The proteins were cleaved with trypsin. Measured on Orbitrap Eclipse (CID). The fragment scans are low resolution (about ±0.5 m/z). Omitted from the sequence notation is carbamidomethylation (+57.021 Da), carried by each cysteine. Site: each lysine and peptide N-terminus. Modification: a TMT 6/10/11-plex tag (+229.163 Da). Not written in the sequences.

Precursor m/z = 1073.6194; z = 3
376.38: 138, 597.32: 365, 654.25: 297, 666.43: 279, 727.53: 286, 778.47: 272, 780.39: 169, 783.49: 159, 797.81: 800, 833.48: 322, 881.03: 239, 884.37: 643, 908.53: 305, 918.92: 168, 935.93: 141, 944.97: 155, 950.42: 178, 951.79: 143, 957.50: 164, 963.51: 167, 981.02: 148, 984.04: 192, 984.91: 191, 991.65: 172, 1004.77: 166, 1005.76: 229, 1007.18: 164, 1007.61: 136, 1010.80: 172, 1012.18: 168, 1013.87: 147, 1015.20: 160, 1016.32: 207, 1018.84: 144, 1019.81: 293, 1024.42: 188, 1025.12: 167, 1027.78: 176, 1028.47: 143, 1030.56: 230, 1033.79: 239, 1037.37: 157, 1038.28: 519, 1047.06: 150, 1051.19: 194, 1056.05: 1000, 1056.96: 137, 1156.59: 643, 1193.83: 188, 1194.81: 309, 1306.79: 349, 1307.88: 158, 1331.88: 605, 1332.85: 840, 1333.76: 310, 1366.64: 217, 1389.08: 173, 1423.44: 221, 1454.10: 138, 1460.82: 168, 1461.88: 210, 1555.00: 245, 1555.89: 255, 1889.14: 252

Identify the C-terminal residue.
It is lysine (K).

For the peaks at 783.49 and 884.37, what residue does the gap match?
They sit 100.88 apart, and that matches threonine (T) (residue mass 101.05).

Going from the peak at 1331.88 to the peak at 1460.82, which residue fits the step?
Gap 128.94: glutamate (E), residue mass 129.04.

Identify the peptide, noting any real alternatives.
LTPELTPLVLFTGFEPVQVQQYIK
P(correct): 99%

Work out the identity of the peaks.
b13-H2O^2+ 797.81
b6 884.37
b19^2+ 1156.59
y9 1331.88
b9^2+ 597.32
b10 1306.79
y5 908.53
y9^2+ 666.43
b12^2+ 778.47
b12 isotope 1555.89
b12 1555.00
b17-H2O^2+ 1033.79
b16-H2O^2+ 984.04
b9 1193.83
y4 780.39
y10 1460.82
b7-H2O 963.51
y15-H2O^2+ 1004.77
y14^2+ 957.50
b5 783.49
b10 isotope 1307.88
b15^2+ 944.97
y15^2+ 1013.87
y1 376.38
y6 1007.61